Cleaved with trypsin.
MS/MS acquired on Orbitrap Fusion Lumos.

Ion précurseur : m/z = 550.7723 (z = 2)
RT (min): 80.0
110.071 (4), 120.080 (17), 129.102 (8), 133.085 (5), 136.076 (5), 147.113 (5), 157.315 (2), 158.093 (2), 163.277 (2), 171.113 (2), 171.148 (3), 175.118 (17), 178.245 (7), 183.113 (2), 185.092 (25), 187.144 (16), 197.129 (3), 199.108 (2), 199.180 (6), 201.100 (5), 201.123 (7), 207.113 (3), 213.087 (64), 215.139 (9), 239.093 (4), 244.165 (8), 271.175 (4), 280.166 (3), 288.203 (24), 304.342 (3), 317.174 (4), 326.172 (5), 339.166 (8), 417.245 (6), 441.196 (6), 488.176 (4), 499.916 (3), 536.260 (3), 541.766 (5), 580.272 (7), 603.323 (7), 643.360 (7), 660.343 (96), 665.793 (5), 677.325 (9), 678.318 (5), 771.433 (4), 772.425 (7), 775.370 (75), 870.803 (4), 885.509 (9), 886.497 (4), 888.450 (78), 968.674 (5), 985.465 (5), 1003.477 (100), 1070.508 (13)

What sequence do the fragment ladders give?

Precursor at m/z 550.7723 and 2+, hence neutral mass 1099.530 Da.

Beginning at water plus a proton (19.018), read the y ions from the C-terminus:
y1 175.118: +156.100 = R
y2 288.203: +113.085 = L/I
y3 417.245: +129.042 = E
y4 603.323: +186.078 = W
y5 660.343: +57.020 = G
y6 775.370: +115.027 = D
y7 888.450: +113.080 = L/I
y8 1003.477: +115.027 = D
Difference between MH+ and the last y ion: 97.06 = P

b series, read from the N-terminus, beginning at a proton (1.007):
b2 213.087: +212.080 = a gap, perhaps D + P
b3 326.172: +113.085 = L/I
b4 441.196: +115.024 = D

The matching sequence is PDIDGWEIR, which has a calculated mass of 1099.530 Da. The ladders do not distinguish L from I.

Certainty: confident, 99%
Labelled peaks:
y8: 1003.477
y5: 660.343
y7: 888.450
y6: 775.370
b2: 213.087
a2: 185.092
y2: 288.203
y1: 175.118
y4: 603.323
y3: 417.245
b4: 441.196
p-H2O²⁺: 541.766
b3: 326.172
y8-H2O: 985.465
y2-NH3: 271.175
int. DGWE: 488.176
y1-NH3: 158.093